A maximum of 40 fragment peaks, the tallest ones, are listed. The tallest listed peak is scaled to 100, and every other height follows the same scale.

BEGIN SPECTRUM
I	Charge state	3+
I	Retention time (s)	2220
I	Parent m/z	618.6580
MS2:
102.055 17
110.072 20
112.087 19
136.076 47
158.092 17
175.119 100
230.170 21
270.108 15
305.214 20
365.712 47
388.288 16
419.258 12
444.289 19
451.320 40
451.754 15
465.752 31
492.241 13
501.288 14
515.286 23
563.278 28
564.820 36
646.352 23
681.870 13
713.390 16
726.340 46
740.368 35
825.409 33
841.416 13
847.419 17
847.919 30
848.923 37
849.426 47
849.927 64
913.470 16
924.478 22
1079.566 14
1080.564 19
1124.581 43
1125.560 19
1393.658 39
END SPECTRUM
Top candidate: (+304.21)-RPGDAEVVYASTER, 0.99
Formula: C73[13C]7H129N21[15N]2O27; Explained intensity: 56%; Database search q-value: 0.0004; Neutral mass: 1852.952 Da; Order taken from the database: P2-D4, A5-E6, S11-E13
Assignments: y(1) 175.119 | y(4) 492.241 | y(5) 563.278 | y(6) 726.340 | y(7) 825.409 | y(8) 924.478 | y(13) 1393.658 | b(4)²⁺ 365.712 | b(6)²⁺ 465.752 | b(7)²⁺ 515.286 | b(8)²⁺ 564.820 | b(9)²⁺ 646.352 | b(10)²⁺ 681.870 | y(1)-NH3 158.092 | b(4)-NH3 713.390 | b(6)-NH3 913.470 | internal PGD 270.108 | immonium E 102.055 | immonium R-NH3 112.087 | immonium Y 136.076 | cleaved tag 305.214

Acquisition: Sample: Arabidopsis thaliana. Recorded for this sample: material: seedlings; medium: MS solid medium. Protease: trypsin. Which instrument and fragmentation? Q Exactive HF and HCD.